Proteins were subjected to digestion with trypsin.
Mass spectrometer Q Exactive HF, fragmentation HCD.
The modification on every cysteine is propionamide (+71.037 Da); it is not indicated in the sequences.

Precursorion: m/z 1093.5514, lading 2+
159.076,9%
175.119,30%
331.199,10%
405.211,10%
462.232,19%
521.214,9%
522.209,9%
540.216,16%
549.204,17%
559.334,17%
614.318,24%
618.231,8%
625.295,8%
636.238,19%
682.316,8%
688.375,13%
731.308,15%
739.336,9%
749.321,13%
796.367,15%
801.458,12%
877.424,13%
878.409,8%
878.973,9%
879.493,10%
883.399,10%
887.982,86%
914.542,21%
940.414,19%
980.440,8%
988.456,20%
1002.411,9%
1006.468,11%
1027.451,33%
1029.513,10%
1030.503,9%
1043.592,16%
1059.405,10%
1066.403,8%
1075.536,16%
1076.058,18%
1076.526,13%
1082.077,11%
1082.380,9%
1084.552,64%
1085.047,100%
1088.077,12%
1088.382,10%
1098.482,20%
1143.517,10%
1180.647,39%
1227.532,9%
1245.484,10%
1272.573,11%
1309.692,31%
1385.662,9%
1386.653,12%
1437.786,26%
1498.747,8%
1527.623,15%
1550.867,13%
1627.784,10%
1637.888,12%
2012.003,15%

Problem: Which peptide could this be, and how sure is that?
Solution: (-17.03)-QQGDHSLKEHELLEQQKR - firm

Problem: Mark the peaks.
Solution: y1 (175.12), a5 (521.21), b5 (549.20), y4 (559.33), b6-H2O (618.23), b6 (636.24), y5 (688.38), b7-H2O (731.31), b7 (749.32), y6 (801.46), b8 (877.42), b15^2+ (878.41), y14-H2O^2+ (878.97), y14^2+ (887.98), y7 (914.54), b9-H2O (988.46), b9 (1006.47), y17-NH3^2+ (1029.51), y8 (1043.59), p-H2O^2+ (1084.55), p-NH3^2+ (1085.05), b10 (1143.52), y9 (1180.65), b11 (1272.57), y10 (1309.69), b12 (1385.66), y11 (1437.79), b13 (1498.75), y12 (1550.87), b14 (1627.78), y13 (1637.89), b17 (2012.00)

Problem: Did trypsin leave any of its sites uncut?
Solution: n = 2; after K8 and K17.

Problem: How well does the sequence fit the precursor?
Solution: Theoretical m/z 1093.5511; mass error +0.3 ppm.

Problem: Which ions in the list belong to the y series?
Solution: y1, y4, y5, y6, y7, y8, y9, y10, y11, y12, y13 and y14.